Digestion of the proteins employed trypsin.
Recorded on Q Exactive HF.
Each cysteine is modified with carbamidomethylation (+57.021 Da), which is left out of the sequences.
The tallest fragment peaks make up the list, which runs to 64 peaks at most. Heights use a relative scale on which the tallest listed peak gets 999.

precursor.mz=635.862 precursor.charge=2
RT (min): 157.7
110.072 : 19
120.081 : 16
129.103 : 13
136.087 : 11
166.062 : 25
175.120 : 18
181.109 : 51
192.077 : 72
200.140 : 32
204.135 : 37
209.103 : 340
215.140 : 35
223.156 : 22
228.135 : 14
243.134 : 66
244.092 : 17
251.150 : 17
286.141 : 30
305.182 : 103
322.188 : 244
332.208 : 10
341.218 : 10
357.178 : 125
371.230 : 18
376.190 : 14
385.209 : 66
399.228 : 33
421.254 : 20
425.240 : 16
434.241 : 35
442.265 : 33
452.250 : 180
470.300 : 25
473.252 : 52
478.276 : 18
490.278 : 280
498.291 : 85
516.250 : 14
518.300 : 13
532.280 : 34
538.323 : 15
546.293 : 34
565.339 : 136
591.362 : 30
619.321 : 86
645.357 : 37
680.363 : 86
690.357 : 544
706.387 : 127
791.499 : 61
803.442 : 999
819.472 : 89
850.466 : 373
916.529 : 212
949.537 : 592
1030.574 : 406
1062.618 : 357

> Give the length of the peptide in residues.
Its length is 12 residues.

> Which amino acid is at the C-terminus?
Lysine, written K.

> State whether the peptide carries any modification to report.
No reportable modification.

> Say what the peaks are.
204.14 is y2 +GK | 305.18 is y3 +T | 452.25 is y4 +F | 565.34 is y5 +I | 680.36 is y6 +D | 850.47 is y8 +GL | 949.54 is y9 +V | 1062.62 is y10 +I | 209.10 is b2 +AH | 322.19 is b3 +I | 421.25 is b4 +V | 478.28 is b5 +G | 591.36 is b6 +L | 706.39 is b7 +D | 819.47 is b8 +I | 129.10 is y1-H2O | 434.24 is y4-H2O | 181.11 is a2 | 223.16 is internal HI-CO | 251.15 is internal HI | 286.14 is internal GLD | 385.21 is internal VGLD | 110.07 is imm H | 120.08 is imm F

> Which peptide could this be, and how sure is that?
AHIVGLDIFTGK
Probability: 0.99
Other contenders: -
Likely co-fragmented peptide: LENILAEPFAR [z=2] - 175.12 is y1 | 243.13 is b2 | 357.18 is b3 | 490.28 is y4 | 619.32 is y5 | 690.36 is y6 | 803.44 is y7 | 916.53 is y8 | 1030.57 is y9